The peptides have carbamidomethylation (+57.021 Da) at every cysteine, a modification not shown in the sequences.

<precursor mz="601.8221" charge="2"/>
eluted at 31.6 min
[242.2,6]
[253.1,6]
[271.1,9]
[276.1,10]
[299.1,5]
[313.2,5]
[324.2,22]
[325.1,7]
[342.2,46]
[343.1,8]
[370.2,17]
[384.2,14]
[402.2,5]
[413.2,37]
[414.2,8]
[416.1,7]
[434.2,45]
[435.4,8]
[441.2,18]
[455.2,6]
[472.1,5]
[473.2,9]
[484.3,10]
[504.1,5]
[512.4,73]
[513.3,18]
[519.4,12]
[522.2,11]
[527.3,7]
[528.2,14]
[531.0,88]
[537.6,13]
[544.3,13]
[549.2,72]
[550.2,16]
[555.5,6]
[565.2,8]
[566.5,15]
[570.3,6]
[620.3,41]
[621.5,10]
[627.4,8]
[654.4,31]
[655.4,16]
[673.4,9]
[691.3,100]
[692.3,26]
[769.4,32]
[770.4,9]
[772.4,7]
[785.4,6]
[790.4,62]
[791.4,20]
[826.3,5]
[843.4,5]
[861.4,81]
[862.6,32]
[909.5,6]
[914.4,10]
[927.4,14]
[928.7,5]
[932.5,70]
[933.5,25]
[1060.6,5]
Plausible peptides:
1. AAKAAVAAN[+0.9840]GTKE 99%
Monoisotopic mass: 1201.6303 Da
Matched intensity: 83%
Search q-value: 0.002
Protein: Protein gar2 (gar2, P41891)
Taxon: Schizosaccharomyces pombe
Precursor neutral mass: 1201.630 Da
Residues the ladder does not order: K12-E13
Peak identities: 253.1: b3-H2O, 271.1: b3, 276.1: y2, 324.2: b4-H2O, 342.2: b4, 413.2: b5, 414.2: b5 iso1, 416.1: y4-H2O, 434.2: y4, 435.4: y4 iso1, 512.4: b6, 513.3: b6 iso1, 531.0: y11++, 549.2: y5, 550.2: y5 iso1, 566.5: y12++, 620.3: y6, 621.5: y6 iso1, 654.4: b8, 655.4: b8 iso1, 673.4: y7-H2O, 691.3: y7, 692.3: y7 iso1, 769.4: b9, 770.4: b9 iso1, 772.4: y8-H2O, 790.4: y8, 791.4: y8 iso1, 826.3: b10, 843.4: y9-H2O, 861.4: y9, 862.6: y9 iso1, 909.5: b11-H2O, 914.4: y10-H2O, 927.4: b11, 932.5: y10, 933.5: y10 iso1, 1060.6: y11

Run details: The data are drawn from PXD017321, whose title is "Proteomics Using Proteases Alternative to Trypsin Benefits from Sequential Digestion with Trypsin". The sample was obtained from Schizosaccharomyces pombe OY26. The sample: strain: oy26; material: whole cell lysate; extract: in-gel digest with GluC. The digest was prepared with Glu-C. The instrument in this experiment was LTQ Orbitrap Elite; ions were fragmented by CID. Fragment tolerance: 0.5 m/z.